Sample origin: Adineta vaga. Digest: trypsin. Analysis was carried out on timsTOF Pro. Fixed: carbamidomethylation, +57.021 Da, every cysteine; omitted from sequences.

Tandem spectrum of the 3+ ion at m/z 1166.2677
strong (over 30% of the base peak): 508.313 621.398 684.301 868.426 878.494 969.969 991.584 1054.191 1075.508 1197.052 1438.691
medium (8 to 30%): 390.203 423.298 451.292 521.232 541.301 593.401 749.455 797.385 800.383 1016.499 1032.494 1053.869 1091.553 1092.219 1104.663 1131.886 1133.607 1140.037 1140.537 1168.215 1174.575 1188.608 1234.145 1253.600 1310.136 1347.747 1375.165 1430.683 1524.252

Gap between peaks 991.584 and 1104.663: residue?
Spacing 113.079 -> leucine or isoleucine (L/I), residue mass 113.084.

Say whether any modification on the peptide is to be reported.
Yes, it bears cyclisation to pyroglutamate on the N-terminus.

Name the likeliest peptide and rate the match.
[-17.0265]-QILLGIQELLNEPNPKDPAQAEAYAIYMQDK
Confidence: 99%
Other possibilities: none

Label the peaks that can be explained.
390.203: y3, 423.298: a4, 451.292: b4, 508.313: b5, 521.232: y4, 593.401: a6, 621.398: b6, 684.301: y5, 749.455: b7, 797.385: y6, 868.426: y7, 878.494: b8, 969.969: y17++, 991.584: b9, 1075.508: y19++, 1091.553: y29+++, 1104.663: b10, 1133.607: b21++, 1140.037: y20++, 1140.537: y20++ M+1, 1197.052: y21++, 1253.600: y22++, 1310.136: y23++, 1347.747: b12, 1430.683: y12, 1438.691: y25++